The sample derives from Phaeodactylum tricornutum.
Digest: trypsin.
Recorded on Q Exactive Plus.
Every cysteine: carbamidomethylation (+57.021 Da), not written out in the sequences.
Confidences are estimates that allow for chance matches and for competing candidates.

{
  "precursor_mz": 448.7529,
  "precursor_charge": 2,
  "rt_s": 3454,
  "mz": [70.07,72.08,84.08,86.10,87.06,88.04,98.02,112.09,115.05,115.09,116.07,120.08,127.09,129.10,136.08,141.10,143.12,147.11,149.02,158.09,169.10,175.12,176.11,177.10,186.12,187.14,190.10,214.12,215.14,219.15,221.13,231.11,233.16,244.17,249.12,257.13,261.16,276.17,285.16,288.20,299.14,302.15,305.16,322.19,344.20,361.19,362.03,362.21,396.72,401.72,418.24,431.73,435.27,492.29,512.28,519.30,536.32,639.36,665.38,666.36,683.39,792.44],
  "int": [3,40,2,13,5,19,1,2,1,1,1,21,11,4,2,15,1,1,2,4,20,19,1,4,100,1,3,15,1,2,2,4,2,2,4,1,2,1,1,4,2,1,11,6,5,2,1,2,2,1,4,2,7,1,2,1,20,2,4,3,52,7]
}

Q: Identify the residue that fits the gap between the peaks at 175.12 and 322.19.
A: With a residue mass of 147.07, phenylalanine (F) matches the gap of 147.07.

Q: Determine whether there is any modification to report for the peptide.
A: No, none to report.

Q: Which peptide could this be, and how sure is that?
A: NVFTLFR - firm

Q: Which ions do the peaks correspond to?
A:
imm(V) 72.08
imm(L/I) 86.10
a(1) 87.06
imm(R-NH3) 112.09
imm(F) 120.08
y(1)-NH3 158.09
y(1) 175.12
a(2) 186.12
internal TL-CO 187.14
b(2) 214.12
internal TL 215.14
internal FT-CO 221.13
internal FT-H2O 231.11
internal LF-CO 233.16
internal FT 249.12
internal LF 261.16
y(2)-NH3 305.16
y(2) 322.19
internal FTL-H2O 344.20
b(3) 361.19
internal FTL 362.21
y(3)-NH3 418.24
y(3) 435.27
y(4)-NH3 519.30
y(4) 536.32
y(5)-H2O 665.38
y(5)-NH3 666.36
y(5) 683.39

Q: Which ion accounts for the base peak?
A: m/z 186.12 represents a(2), namely the first 2 residues (NV), charge 1+, minus CO.

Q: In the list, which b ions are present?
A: b2 and b3.

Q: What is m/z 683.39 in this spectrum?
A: The peak at m/z 683.39 is y(5): the last 5 residues (FTLFR), charge 1+.